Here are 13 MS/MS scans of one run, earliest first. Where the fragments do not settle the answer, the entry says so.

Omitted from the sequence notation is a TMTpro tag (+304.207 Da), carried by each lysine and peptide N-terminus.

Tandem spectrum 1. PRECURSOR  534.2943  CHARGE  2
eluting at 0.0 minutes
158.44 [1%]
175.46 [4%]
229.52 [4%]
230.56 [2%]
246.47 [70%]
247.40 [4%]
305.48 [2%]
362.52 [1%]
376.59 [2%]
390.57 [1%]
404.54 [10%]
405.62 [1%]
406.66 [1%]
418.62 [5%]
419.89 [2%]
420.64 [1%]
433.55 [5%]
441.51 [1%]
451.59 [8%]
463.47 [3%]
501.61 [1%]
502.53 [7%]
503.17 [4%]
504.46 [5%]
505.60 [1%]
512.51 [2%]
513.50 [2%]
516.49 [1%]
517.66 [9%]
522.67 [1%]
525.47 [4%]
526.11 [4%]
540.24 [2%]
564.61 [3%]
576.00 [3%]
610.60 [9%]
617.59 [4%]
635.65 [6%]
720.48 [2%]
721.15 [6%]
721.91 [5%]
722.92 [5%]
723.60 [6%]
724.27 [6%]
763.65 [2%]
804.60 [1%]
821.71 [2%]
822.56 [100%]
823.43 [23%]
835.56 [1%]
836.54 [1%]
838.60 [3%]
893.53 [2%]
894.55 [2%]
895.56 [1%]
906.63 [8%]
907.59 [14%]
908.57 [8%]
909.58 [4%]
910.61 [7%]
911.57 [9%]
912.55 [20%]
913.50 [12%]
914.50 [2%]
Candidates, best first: unknown

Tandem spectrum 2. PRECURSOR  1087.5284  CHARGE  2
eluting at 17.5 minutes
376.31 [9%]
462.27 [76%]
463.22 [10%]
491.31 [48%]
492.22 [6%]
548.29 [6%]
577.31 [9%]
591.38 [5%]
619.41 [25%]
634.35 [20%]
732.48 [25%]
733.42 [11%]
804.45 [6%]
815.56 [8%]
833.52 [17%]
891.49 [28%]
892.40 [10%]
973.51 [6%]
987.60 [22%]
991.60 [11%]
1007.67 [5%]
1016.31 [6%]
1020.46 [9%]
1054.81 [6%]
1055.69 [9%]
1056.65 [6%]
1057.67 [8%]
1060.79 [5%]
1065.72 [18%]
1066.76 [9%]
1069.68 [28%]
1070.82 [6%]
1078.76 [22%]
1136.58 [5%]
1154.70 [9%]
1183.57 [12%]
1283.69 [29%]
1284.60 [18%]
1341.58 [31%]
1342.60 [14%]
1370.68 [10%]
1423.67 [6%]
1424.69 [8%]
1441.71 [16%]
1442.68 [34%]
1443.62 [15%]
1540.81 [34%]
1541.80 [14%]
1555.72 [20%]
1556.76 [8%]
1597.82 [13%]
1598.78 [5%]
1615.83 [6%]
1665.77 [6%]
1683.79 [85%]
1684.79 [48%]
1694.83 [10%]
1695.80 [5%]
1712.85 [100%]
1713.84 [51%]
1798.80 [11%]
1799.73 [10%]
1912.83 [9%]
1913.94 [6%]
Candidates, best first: unknown

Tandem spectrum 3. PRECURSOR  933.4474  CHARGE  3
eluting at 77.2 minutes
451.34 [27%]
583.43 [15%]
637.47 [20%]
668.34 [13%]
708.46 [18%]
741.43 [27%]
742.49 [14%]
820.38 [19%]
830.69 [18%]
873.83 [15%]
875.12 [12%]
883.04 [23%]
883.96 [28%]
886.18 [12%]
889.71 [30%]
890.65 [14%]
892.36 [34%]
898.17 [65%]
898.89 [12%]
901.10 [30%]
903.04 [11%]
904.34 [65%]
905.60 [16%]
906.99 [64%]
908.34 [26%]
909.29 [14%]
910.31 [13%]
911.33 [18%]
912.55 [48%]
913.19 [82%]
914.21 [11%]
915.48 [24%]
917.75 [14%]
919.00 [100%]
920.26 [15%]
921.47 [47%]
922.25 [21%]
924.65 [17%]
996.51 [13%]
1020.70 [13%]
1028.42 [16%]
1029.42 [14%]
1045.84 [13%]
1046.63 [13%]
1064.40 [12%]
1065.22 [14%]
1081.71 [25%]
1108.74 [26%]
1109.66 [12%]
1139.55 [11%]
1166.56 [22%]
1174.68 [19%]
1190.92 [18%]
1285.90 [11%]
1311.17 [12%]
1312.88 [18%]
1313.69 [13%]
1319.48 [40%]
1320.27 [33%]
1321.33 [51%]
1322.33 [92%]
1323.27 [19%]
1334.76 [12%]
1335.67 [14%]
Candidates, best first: unknown

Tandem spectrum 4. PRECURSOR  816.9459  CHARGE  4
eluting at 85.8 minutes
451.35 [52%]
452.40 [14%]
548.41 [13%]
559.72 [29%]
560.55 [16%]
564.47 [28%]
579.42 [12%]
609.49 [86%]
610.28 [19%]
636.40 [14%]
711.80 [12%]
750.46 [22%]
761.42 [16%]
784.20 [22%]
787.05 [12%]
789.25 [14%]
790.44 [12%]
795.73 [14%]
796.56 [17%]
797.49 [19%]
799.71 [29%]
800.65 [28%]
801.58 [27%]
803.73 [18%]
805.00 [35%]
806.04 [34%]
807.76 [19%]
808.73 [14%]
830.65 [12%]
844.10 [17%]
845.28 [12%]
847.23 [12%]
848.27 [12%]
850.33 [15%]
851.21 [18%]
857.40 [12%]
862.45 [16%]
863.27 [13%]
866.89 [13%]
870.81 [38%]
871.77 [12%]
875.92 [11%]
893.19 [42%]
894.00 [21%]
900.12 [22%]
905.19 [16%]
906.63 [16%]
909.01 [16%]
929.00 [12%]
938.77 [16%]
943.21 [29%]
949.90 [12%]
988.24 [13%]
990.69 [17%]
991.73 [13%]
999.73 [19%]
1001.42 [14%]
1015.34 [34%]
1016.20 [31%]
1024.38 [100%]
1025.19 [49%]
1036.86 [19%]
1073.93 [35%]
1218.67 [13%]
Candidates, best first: none found

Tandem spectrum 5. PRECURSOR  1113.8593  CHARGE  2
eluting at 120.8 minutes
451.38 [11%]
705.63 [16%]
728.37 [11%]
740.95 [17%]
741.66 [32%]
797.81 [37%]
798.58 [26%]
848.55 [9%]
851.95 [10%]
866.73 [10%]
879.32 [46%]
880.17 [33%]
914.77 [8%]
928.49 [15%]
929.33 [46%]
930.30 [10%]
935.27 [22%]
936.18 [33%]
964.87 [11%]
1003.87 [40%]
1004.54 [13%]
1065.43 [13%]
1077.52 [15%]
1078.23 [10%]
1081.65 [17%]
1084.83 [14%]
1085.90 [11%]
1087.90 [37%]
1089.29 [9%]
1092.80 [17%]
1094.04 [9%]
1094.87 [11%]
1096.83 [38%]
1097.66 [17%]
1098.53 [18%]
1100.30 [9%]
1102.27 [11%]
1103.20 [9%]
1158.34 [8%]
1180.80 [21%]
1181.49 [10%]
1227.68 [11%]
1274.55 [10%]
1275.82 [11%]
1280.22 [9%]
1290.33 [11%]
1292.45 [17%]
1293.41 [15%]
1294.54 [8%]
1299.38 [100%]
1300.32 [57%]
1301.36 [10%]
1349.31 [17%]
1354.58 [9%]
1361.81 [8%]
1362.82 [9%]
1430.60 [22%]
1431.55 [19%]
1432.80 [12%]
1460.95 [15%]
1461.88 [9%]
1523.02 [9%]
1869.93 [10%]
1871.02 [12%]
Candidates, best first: no reliable match

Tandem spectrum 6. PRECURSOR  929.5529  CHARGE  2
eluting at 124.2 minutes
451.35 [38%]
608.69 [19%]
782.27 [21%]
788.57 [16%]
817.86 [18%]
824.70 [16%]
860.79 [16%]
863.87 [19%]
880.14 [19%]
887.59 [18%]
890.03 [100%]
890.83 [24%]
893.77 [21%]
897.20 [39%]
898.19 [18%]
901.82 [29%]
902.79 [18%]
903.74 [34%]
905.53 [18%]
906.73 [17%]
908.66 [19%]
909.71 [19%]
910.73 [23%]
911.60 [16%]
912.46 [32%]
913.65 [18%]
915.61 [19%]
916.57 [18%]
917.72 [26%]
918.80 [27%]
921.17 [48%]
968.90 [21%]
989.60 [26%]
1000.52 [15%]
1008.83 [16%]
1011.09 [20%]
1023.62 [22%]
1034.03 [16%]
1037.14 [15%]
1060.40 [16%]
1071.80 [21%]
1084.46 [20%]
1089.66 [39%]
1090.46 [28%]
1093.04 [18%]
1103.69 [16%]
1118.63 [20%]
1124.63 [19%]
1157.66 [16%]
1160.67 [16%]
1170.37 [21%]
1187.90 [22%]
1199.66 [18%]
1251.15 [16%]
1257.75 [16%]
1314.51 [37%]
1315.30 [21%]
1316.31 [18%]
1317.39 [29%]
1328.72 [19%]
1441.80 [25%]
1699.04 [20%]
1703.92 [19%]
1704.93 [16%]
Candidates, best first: unidentified

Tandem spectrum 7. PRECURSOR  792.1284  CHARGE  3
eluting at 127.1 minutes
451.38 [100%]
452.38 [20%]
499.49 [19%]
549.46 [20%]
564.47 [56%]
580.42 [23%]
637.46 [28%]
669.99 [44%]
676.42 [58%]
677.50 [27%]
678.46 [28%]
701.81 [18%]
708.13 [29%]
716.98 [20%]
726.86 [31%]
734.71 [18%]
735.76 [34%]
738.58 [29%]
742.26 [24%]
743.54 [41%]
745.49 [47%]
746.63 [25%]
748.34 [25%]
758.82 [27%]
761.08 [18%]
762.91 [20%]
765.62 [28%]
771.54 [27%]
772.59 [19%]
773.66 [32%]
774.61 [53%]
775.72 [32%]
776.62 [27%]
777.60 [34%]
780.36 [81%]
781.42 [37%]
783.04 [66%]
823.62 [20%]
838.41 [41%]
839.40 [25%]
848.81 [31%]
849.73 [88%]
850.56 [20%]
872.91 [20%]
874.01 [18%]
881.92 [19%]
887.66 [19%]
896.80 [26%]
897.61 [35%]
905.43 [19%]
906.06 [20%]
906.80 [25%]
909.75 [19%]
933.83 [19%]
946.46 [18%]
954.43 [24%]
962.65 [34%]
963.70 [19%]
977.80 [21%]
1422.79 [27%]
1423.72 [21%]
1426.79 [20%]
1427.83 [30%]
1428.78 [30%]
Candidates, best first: no confident match

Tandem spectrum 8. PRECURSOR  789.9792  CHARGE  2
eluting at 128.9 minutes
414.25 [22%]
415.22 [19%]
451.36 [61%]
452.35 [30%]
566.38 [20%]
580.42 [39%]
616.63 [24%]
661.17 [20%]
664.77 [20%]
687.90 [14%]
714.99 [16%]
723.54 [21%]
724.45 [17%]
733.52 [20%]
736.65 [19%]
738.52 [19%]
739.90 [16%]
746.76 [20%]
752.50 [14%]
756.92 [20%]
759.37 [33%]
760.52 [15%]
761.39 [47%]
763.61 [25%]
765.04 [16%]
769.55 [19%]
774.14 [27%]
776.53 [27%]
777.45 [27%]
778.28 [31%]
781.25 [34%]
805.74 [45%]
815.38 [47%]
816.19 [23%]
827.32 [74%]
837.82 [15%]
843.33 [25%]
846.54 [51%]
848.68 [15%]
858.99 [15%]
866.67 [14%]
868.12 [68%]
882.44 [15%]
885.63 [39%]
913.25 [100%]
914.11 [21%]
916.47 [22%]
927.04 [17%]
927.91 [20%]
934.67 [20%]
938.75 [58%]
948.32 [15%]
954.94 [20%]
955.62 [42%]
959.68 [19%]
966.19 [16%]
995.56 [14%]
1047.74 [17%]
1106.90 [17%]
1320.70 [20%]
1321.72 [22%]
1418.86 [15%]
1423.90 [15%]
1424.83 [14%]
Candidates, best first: no peptide assigned

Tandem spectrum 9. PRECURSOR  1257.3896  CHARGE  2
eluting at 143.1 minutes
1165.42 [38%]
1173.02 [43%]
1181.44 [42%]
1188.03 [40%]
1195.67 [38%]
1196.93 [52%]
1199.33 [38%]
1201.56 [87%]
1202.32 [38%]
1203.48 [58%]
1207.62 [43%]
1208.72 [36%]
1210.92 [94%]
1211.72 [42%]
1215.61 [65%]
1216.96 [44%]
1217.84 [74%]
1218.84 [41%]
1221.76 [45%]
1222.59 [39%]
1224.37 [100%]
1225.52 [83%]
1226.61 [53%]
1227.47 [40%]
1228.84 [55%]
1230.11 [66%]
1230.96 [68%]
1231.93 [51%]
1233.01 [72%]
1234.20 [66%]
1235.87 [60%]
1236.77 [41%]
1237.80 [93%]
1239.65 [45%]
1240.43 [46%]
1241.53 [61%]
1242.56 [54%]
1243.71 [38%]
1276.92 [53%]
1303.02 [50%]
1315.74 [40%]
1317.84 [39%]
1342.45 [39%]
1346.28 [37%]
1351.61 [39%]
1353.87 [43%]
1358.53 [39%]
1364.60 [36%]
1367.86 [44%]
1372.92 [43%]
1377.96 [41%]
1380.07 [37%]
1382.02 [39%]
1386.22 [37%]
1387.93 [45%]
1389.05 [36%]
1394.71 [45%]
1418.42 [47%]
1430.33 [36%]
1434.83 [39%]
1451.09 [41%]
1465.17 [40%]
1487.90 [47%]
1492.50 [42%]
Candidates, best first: no confident match

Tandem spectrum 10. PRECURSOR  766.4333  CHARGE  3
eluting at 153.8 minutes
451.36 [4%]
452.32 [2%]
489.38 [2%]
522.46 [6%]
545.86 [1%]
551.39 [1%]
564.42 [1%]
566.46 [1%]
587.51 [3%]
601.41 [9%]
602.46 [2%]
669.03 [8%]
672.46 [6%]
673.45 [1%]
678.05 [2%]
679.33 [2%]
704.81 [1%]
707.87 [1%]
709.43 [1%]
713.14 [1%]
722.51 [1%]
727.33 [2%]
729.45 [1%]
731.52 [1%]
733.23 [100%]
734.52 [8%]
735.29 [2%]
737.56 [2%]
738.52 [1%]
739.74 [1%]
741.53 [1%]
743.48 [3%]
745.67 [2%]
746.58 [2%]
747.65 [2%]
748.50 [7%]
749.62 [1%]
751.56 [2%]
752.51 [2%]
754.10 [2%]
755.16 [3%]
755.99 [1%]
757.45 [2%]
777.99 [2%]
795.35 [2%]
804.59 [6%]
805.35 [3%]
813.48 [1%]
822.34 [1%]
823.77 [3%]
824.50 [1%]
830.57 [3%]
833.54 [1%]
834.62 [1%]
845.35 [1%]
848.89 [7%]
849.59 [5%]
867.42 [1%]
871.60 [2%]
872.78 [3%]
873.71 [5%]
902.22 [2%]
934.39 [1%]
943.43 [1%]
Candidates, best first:
#1 AQLAAAFITYLSAAPESLR (confidence 80%)
#2 something else (confidence 20%)
Peak identities: y(5) (601.41); b(10)-H2O++ (669.03); b(13)-H2O++ (804.59); y(6) (672.46); b(9)-H2O++ (587.51); y(7) (743.48); y(5) isotope (602.46); y(6) isotope (673.45)

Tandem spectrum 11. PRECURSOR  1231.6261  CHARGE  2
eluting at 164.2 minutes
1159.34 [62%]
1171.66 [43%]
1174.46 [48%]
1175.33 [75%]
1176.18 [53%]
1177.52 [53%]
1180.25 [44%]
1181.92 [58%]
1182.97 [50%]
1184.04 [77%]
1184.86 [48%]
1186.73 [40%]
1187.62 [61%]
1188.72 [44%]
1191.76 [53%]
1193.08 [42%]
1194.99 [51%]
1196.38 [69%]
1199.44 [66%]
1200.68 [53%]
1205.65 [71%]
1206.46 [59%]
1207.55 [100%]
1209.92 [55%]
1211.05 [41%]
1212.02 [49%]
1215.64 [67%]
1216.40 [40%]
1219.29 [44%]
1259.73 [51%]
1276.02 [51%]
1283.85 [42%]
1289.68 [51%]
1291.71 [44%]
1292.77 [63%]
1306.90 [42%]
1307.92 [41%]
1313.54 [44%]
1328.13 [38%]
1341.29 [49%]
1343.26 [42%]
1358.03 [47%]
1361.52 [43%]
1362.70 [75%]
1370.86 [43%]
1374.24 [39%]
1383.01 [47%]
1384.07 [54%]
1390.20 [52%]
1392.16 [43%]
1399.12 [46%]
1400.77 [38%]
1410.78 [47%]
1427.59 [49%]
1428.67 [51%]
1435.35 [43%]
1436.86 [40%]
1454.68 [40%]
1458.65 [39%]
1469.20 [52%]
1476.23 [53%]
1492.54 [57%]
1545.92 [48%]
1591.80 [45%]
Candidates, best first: no confident match

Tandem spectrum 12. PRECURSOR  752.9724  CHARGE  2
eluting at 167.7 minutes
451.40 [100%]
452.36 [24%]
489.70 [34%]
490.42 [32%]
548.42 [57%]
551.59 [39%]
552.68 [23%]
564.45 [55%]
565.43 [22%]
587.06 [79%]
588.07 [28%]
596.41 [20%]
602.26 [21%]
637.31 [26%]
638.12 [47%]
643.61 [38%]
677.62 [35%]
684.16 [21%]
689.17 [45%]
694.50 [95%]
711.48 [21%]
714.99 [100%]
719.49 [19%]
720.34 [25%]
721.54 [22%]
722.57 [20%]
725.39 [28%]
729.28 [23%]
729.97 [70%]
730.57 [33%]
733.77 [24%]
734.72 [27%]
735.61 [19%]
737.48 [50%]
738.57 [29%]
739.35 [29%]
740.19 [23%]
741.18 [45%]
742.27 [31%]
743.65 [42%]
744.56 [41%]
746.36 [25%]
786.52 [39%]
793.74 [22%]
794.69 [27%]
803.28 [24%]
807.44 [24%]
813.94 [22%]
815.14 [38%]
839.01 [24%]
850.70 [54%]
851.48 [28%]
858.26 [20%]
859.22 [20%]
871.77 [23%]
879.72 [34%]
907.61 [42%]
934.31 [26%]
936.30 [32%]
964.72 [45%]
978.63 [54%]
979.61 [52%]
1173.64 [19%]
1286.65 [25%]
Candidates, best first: no peptide assigned

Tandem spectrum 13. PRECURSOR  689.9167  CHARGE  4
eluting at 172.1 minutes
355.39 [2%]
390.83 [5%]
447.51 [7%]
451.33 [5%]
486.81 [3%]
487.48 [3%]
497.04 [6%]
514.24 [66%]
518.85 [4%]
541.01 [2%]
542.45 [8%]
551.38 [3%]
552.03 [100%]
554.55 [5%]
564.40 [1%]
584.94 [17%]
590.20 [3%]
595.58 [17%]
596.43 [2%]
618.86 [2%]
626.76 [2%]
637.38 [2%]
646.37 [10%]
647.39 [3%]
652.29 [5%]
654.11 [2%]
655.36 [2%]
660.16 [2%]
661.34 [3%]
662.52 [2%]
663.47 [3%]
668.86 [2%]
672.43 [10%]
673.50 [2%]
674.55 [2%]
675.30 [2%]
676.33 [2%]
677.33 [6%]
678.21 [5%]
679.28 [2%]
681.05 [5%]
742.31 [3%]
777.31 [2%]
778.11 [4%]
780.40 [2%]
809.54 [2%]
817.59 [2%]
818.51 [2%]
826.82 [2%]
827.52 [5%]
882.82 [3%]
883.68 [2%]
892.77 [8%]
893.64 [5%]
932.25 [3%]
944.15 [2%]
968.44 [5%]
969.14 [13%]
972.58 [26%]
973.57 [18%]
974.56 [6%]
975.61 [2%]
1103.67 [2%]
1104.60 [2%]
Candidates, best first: unknown

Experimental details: Organism of origin: Homo sapiens. HEK293T cells were subjected to Torin1 treatment or withdrawal of single amino acids, and newly synthesized proteins were labelled with azidohomoalanine, enriched on streptavidin and quantified by TMTpro 16plex. Conditions of this sample: strain: HEK293T; material: cultured cells; extract: AHA-labelled newly synthesized proteins, streptavidin enrichment. Digestion was done with trypsin. MS2 spectra: CID, acquired on Orbitrap Fusion Lumos. Fragment tolerance: 0.5 m/z.